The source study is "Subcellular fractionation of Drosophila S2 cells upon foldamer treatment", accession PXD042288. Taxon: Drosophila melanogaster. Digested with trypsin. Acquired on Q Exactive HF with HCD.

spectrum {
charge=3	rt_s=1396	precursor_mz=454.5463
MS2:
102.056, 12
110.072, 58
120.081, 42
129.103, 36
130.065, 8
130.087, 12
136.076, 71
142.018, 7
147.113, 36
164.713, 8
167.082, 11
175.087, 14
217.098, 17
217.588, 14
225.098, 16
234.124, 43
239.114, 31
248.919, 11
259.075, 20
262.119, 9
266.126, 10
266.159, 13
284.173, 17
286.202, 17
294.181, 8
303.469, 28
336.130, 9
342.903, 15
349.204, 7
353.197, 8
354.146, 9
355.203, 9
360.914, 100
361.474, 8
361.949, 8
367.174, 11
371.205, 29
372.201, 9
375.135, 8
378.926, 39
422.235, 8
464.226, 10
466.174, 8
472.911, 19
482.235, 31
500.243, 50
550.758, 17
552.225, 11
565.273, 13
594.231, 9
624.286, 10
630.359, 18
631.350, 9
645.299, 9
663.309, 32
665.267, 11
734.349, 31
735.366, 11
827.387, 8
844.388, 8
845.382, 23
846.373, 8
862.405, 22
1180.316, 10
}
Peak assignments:
m/z 147.113: y1 +K
m/z 284.173: y2 +H
m/z 371.205: y3 +S
m/z 500.243: y4 +E
m/z 663.309: y5 +Y
m/z 734.349: y6 +A
m/z 862.405: y7 +Q
m/z 550.758: y9++ +TH
m/z 624.286: y10++ +F
m/z 262.119: b2 +NF
m/z 129.103: y1-H2O
m/z 130.087: y1-NH3
m/z 266.159: y2-H2O
m/z 353.197: y3-H2O
m/z 482.235: y4-H2O
m/z 645.299: y5-H2O
m/z 845.382: y7-NH3
m/z 844.388: b7-H2O
m/z 234.124: a2
m/z 225.098: internal-SH
m/z 239.114: internal-TH
m/z 266.126: internal-HQ
m/z 367.174: internal-THQ
m/z 102.056: immonium E
m/z 110.072: immonium H
m/z 120.081: immonium F
m/z 136.076: immonium Y
Likeliest peptide: NFTHQAYESHK
ID confidence: 0.99
Modifications: none | Mass error: +0.8 ppm | From protein: Hydroxylysine kinase (Hykk, Q8SY12) | Taxon: Drosophila melanogaster | Measured neutral mass: 1360.617 Da | Stretches of unproven order: T3-H4